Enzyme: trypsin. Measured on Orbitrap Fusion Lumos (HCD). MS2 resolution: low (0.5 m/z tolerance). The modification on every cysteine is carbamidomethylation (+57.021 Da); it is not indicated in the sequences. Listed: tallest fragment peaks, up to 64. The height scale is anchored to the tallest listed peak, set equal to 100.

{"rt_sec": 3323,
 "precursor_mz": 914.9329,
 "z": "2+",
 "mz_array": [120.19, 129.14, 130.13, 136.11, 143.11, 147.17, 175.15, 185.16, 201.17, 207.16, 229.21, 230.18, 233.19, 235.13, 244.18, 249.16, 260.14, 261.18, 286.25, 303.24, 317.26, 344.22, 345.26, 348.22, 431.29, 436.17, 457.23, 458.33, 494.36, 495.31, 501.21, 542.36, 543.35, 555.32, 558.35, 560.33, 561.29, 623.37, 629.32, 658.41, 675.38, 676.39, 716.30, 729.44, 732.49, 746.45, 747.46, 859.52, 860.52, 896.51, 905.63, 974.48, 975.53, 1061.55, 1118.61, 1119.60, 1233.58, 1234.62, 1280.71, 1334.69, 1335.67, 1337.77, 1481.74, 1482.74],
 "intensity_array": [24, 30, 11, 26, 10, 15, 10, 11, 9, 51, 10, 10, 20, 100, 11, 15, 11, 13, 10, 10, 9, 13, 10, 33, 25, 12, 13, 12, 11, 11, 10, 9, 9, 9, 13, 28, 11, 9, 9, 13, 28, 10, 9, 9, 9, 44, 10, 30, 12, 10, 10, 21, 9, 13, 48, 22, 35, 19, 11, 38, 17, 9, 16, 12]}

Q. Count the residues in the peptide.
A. The peptide is 17 residues long.

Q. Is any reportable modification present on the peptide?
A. No modifications to list.

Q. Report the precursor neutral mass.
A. 1827.851 Da [(m/z − 1.00728) × 2].

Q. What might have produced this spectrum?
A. AYIFTDGSDIADENGLK (prob. 0.99)

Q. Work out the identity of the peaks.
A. b2 = 235.13; a2 = 207.16; y11 = 1118.61; y7 = 746.45; y13 = 1334.69; y12 = 1233.58; b3 = 348.22; y8 = 859.52; y1-H2O = 129.14; y5 = 560.33; y6 = 675.38; Y immonium = 136.11; y4 = 431.29; F immonium = 120.19; y11 13C = 1119.60; y9 = 974.48; y12 13C = 1234.62; y13 13C = 1335.67; y14 = 1481.74; y1 = 147.17; y10 = 1061.55; y8 13C = 860.52; y14 13C = 1482.74; b4 = 495.31; y5 13C = 561.29; y2 = 260.14; y6 13C = 676.39; y7 13C = 747.46; y7-NH3 = 729.44; y5-H2O = 542.36; y3 = 317.26; y9 13C = 975.53

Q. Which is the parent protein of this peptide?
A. Thioredoxin domain-containing protein (A0A913YMQ9), residues 270 to 286.